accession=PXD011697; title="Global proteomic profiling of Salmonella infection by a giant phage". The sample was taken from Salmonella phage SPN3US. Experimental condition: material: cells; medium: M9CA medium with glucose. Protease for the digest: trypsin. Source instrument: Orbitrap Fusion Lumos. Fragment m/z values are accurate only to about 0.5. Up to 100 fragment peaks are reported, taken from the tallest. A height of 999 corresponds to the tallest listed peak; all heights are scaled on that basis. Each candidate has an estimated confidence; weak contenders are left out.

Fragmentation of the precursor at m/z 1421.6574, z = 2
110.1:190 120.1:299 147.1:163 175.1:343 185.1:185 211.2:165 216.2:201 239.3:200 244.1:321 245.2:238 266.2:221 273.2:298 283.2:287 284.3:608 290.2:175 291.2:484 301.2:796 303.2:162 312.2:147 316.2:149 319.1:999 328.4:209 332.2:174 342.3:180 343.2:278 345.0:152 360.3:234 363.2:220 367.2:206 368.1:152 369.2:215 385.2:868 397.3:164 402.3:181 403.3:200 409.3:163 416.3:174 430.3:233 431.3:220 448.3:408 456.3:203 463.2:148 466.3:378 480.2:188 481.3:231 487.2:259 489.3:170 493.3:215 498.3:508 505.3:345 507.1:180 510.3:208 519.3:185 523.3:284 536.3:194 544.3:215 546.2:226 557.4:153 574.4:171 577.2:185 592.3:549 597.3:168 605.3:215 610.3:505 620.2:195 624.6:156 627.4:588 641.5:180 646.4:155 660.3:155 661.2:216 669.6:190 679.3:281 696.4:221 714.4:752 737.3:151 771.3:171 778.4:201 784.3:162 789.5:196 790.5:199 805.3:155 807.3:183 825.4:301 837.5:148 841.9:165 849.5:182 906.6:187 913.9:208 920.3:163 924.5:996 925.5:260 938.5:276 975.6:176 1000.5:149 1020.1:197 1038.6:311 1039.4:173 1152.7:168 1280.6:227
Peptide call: (ac)-EFFGSSQLSQFM(ox)DQNNPLSEITHK, 0.90
Bond coverage: 16 of 23
Observed mass: 2841.300 Da
Residues whose order the peaks leave open: E1-F2, S6-Q7, S9-D13, P17-L18
Identified fragments:
319.1  b(2)+
924.5  y(8)+
385.2  y(3)+
301.2  b(2)-H2O+
714.4  y(6)+
284.3  y(2)+
627.4  y(5)+
592.3  b(5)-H2O+
498.3  y(4)+
610.3  b(5)+
291.2  a(2)+
448.3  b(3)-H2O+
466.3  b(3)+
1038.6  y(9)+
825.4  b(7)+
120.1  imm F
523.3  b(4)+
679.3  b(6)-H2O+
938.5  b(8)+
925.5  y(8)+ iso1
481.3  y(4)-NH3+
1280.6  y(11)+
696.4  y(6)-H2O+
266.2  y(2)-H2O+
367.2  y(3)-H2O+
110.1  imm H
906.6  y(8)-H2O+
807.3  b(7)-H2O+
1152.7  y(10)+
920.3  b(8)-H2O+
147.1  y(1)+